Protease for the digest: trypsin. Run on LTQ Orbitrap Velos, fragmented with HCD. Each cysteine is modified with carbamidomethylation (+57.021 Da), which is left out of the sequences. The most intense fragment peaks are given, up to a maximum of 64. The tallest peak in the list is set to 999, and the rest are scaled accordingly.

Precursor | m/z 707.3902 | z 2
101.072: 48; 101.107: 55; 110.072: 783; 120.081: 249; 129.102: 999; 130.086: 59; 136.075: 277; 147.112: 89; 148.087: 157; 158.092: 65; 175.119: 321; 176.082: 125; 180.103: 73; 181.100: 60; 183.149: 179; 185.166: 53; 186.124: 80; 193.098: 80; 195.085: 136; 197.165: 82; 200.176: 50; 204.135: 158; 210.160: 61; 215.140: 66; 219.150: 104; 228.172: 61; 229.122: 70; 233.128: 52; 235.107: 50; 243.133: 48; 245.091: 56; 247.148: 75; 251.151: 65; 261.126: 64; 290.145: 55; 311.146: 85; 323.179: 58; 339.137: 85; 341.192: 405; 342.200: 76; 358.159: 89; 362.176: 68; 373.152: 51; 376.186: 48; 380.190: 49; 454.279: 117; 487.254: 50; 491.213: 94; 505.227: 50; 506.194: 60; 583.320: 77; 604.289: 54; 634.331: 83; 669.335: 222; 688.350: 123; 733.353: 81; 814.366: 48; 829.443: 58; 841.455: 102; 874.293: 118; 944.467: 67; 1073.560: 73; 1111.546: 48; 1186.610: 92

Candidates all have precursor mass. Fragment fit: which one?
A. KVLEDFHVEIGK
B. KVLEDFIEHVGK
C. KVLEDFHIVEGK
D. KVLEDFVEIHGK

D
Ion types: b and y; matched: 7 for A, 7 for B, 7 for C and 10 for D.

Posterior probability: 99%
Peaks accounted for: 147.112: y1+, 204.135: y2+, 341.192: y3+, 454.279: y4+, 583.320: y5+, 829.443: y7+, 944.467: y8+, 1186.610: y10+, 228.172: b2+, 634.331: b11++, 129.102: y1-H2O+, 130.086: y1-NH3+, 186.124: y2-H2O+, 210.160: b2-H2O+, 101.107: a1+, 200.176: a2+, 342.200: int. VLE, 358.159: int. LED, 376.186: int. FVE, 380.190: int. EIH, 491.213: int. EDFV, 505.227: int. LEDF, 110.072: imm. H, 120.081: imm. F